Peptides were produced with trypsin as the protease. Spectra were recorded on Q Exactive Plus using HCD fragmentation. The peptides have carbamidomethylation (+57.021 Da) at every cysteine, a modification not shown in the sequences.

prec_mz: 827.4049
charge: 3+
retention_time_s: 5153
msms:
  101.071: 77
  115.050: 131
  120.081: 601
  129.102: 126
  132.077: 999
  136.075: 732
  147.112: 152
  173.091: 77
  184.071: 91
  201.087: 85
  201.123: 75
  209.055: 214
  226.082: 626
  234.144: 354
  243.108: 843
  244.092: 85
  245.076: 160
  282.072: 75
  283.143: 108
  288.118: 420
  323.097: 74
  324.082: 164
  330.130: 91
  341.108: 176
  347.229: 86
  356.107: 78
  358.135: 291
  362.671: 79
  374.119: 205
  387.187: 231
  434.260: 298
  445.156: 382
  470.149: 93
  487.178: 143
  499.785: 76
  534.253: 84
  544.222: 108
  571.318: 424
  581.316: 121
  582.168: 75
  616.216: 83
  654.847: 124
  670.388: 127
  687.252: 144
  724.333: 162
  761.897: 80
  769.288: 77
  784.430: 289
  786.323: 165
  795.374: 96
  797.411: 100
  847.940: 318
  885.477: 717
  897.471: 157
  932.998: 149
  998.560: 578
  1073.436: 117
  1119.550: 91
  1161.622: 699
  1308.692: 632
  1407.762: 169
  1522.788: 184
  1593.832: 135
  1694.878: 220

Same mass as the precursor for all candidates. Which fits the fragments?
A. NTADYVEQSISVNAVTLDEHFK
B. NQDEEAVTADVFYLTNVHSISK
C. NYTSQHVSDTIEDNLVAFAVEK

B
Match counts for b and y ions: 1 for A, 31 for B and 1 for C.

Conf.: 99%
Interpreted peaks: 243.11 is b2 | 136.08 is immonium Y | 885.48 is y8 | 1161.62 is y10 | 1308.69 is y11 | 226.08 is b2-NH3 | 120.08 is immonium F | 998.56 is y9 | 571.32 is y5 | 288.12 is internal-TAD | 445.16 is internal-DEEA | 234.14 is y2 | 847.94 is y15^2 | 434.26 is y4 | 358.14 is b3 | 784.43 is y7 | 387.19 is internal-VTAD | 1694.88 is y15 | 374.12 is internal-DEE | 1522.79 is y13 | 341.11 is b3-NH3 | 1407.76 is y12 | 786.32 is b7 | 245.08 is internal-DE | 897.47 is y16^2 | 147.11 is y1 | 933.00 is y17^2 | 687.25 is b6 | 487.18 is b4 | 1593.83 is y14 | 670.39 is y6 | 129.10 is y1-H2O | 654.85 is y11^2 | 581.32 is y10^2 | 1073.44 is b10 | 797.41 is y14^2 | 470.15 is b4-NH3 | 330.13 is internal-EEA | 1119.55 is y20^2 | 347.23 is y3 | 201.09 is internal-EA | 244.09 is internal-QD | 616.22 is b5 | 761.90 is y13^2 | 356.11 is internal-DEE-H2O | 173.09 is internal-TA | 101.07 is immonium Q | 499.79 is y9^2 | 201.12 is internal-VT